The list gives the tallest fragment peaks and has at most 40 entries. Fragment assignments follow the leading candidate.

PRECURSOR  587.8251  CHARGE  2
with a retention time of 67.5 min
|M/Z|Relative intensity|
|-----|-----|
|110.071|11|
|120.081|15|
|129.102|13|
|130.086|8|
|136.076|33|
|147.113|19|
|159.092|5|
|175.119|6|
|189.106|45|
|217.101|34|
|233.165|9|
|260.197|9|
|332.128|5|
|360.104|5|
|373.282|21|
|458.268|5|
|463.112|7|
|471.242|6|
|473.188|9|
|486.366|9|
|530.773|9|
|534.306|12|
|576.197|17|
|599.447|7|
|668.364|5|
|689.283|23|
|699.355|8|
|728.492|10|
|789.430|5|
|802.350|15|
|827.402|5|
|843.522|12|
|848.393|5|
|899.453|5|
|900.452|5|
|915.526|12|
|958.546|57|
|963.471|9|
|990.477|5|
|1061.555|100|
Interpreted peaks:
129.102	y1-H2O+
130.086	y1-NH3+
147.113	y1+
189.106	a2+
217.101	b2+
260.197	y2+
332.128	b3+
360.104	DDE internal
373.282	y3+
463.112	CDDE internal
471.242	DELI internal
473.188	DDEL internal
486.366	y4+
576.197	b5+
599.447	y5+
689.283	b6+
728.492	y6+
843.522	y7+
958.546	y8+
1061.555	y9+
Leading candidate: ICDDELILIK
Match confidence: 99%
Modified residues: none | Elemental formula: C52H91N11O17S | Intensity explained: 69% | Backbone bonds with an ion: 9 of 9 | Observed mass: 1173.636 Da

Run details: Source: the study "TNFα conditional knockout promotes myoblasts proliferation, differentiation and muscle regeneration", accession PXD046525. This sample is of Mus musculus origin. The peptides come from proteins digested with trypsin. Run on Orbitrap Exploris 480, fragmented with HCD.